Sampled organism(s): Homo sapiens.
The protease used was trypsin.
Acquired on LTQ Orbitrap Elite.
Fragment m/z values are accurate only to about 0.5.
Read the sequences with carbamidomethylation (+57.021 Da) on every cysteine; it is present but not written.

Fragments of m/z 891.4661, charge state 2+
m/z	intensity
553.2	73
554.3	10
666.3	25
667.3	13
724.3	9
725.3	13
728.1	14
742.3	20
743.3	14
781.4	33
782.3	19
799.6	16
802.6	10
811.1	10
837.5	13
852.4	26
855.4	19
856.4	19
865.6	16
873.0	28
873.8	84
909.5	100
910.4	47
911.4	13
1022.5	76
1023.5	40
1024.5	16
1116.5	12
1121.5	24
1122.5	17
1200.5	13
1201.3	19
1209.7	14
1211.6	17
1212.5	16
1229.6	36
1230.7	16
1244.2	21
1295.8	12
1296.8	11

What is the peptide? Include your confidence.
1. LASTNSSVLGADLPSSMK(+4.03) 99%

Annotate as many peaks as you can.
[(553.2, "y5"), (666.3, "y6"), (781.4, "y7"), (852.4, "y8"), (909.5, "y9"), (1022.5, "y10"), (1121.5, "y11"), (799.6, "y16²⁺"), (1116.5, "b12"), (1229.6, "b13"), (742.3, "b8-H2O"), (855.4, "b9-H2O"), (1211.6, "b13-H2O"), (554.3, "y5 13C"), (667.3, "y6 13C"), (782.3, "y7 13C"), (910.4, "y9 13C"), (1023.5, "y10 13C"), (1122.5, "y11 13C"), (1230.7, "b13 13C")]

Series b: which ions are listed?
b12 and b13.

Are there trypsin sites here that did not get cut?
Count: 0.

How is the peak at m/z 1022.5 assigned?
At m/z 1022.5 the ion is y10, which denotes the last 10 residues (LGADLPSSMK), charge 1+.